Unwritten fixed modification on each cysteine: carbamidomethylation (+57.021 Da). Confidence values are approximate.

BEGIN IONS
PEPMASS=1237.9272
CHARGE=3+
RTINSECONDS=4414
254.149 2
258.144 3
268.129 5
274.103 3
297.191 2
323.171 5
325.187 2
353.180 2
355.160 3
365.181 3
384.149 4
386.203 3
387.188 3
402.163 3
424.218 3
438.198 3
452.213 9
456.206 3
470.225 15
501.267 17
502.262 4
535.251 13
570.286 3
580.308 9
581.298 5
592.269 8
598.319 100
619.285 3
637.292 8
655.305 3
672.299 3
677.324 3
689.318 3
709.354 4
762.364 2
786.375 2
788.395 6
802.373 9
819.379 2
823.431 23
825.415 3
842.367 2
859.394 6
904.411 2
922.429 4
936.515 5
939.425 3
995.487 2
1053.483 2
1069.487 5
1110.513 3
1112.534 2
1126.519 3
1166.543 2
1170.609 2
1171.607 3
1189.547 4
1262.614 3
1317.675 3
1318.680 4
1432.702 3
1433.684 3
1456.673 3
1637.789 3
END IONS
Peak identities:
y4 501.267
y5 +P 598.319
y7 +PQ 823.431
y8 +L 936.515
y10 +SF 1170.609
y11 +F 1317.675
y12 +D 1432.702
b3 +TGD 274.103
b5 +AG 402.163
b8 +PVG 655.305
b11 +PP[Oxidation]G 922.429
b14 +P[Oxidation]PG 1189.547
b17 +P[Oxidation]PG 1456.673
y2-H2O 258.144
y3-H2O 386.203
y3-NH3 387.188
y5-H2O 580.308
y5-NH3 581.298
y6-NH3 709.354
b5-H2O 384.149
b8-H2O 637.292
b11-H2O 904.411
internal-GPV 254.149
internal-GPP[Oxidation] 268.129
internal-PQP 323.171
internal-AGPV 325.187
internal-PPSA 353.180
internal-PQE 355.160
internal-PGP[Oxidation]P 365.181
internal-P[Oxidation]GP[Oxidation]PG 438.198
internal-PPQE 452.213
internal-PP[Oxidation]GP[Oxidation]PG 535.251
internal-PQPPQE 677.324
y10 isotope 1171.607
y11 isotope 1318.680
Candidate: TGDAGPVGPP[Oxidation]GP[Oxidation]PGP[Oxidation]PGPP[Oxidation]GPPSAGFDFSFLPQPPQEK (confidence 10%) or TGDAGPVGPP[Oxidation]GPP[Oxidation]GP[Oxidation]PGPPGP[Oxidation]PSAGFDFSFLPQPPQEK (confidence 10%) or TGDAGPVGPP[Oxidation]GP[Oxidation]PGPP[Oxidation]GPPGP[Oxidation]PSAGFDFSFLPQPPQEK (confidence 10%)
Precursor neutral mass: 3710.760 Da

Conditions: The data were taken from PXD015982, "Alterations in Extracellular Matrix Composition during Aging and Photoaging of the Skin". Sample species: Homo sapiens. The study examines how intrinsic aging and photoaging change the proteomic composition of the human dermal extracellular matrix. Skin from six donors in two groups (likely young and aged) was sampled at the hip, the inner arm (sun-protected) and the forearm (sun-exposed). Each sample was split into sequential cellular, soluble ECM and insoluble ECM fractions, which were analysed separately. Sample conditions: material: skin, inner arm (sun-protected); extract: insoluble ECM fraction (CNBr digest). Cleavage enzyme: trypsin. The spectra come from LTQ Orbitrap Velos, and fragmentation was by HCD.